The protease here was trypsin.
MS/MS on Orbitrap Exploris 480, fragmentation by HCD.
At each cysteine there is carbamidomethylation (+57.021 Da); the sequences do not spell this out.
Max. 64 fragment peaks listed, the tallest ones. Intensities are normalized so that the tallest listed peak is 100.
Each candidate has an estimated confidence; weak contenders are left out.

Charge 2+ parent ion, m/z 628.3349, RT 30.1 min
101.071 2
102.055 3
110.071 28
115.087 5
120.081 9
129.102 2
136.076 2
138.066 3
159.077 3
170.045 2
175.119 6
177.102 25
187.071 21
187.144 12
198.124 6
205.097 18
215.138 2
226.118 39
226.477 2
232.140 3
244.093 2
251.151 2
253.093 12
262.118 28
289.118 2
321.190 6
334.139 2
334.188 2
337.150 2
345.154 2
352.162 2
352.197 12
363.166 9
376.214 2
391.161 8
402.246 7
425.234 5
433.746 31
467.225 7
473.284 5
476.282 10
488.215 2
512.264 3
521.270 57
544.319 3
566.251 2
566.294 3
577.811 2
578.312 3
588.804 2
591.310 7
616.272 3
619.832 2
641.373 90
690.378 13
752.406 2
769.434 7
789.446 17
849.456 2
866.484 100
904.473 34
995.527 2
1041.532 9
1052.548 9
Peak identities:
175.119 y1+ +R
476.282 y4+ +TVT
591.310 y5+ +D
690.378 y6+ +V
789.446 y7+ +V
904.473 y8+ +D
1041.532 y9+ +H
521.270 y9++
577.811 y10++ +L
215.138 b2+ +TL
352.197 b3+ +H
467.225 b4+ +D
566.294 b5+ +V
512.264 y9-H2O++
334.188 b3-H2O+
187.144 a2+
352.162 internal HDV
110.071 imm H
What it could be:
  TLHDVVDTVTR: 0.99
Precursor mass error: -1.2 ppm
Explained intensity: 31%
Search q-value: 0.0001
Source protein: Isoleucine--tRNA ligase (ileS, A0AA37C4W3)
Location: 750-760